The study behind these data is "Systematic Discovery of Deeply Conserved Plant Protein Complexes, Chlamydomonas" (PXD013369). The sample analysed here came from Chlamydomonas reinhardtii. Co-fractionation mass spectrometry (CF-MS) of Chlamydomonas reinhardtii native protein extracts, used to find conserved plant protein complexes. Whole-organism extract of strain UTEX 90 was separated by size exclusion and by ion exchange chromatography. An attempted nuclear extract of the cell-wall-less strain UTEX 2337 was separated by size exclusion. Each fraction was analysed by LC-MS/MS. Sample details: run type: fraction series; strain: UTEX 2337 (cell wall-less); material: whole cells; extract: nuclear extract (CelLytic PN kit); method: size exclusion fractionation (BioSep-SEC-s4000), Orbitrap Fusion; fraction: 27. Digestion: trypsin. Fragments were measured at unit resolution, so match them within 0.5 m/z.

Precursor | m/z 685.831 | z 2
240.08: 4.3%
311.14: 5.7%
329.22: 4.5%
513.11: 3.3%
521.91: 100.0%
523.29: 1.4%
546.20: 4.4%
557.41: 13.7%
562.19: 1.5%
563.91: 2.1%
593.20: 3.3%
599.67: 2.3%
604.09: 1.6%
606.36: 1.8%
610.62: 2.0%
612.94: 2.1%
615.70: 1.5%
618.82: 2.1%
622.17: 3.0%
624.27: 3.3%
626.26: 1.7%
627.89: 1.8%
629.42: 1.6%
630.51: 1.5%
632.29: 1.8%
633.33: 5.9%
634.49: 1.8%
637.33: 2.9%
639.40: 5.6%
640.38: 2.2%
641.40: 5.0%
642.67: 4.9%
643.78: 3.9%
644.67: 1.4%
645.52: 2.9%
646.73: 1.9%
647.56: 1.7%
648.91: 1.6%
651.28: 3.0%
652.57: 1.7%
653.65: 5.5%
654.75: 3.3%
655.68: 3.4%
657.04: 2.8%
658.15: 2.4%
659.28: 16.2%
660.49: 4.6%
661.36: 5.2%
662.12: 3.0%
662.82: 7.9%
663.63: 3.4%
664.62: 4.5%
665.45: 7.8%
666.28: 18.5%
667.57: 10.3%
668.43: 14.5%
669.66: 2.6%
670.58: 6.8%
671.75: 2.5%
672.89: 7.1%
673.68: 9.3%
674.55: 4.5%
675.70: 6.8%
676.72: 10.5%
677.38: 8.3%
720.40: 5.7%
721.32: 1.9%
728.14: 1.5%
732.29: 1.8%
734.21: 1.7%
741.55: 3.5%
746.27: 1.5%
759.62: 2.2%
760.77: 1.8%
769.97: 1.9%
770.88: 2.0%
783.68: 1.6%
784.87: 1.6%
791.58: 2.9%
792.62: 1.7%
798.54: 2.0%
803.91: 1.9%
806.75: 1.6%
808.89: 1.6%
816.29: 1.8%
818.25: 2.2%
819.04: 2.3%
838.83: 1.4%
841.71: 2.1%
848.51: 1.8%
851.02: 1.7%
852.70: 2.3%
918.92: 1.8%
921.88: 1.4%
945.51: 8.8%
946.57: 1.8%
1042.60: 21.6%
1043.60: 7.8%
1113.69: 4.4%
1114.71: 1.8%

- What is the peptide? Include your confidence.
  EQAPPGANATEGTK
Confidence: 99%

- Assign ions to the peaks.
  720.40 = y(7) | 791.58 = y(8) | 945.51 = y(10) | 1042.60 = y(11) | 521.91 = y(11)^2 | 1113.69 = y(12) | 557.41 = y(12)^2 | 329.22 = b(3) | 651.28 = b(7) | 240.08 = b(2)-H2O | 311.14 = b(3)-H2O | 633.33 = b(7)-H2O | 676.72 = precursor-H2O^2 | 634.49 = b(7)-H2O isotope | 721.32 = y(7) isotope | 792.62 = y(8) isotope | 946.57 = y(10) isotope | 1043.60 = y(11) isotope | 1114.71 = y(12) isotope

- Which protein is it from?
  HTH La-type RNA-binding domain-containing protein (CHLRE_10g441200v5, A0A2K3DAI3), residues 179 to 192.

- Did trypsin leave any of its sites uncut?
  No missed sites.

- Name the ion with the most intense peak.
  m/z 521.91 is due to y(11)^2, that is, the last 11 residues (PPGANATEGTK), charge 2+.

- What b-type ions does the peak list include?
  b3 and b7.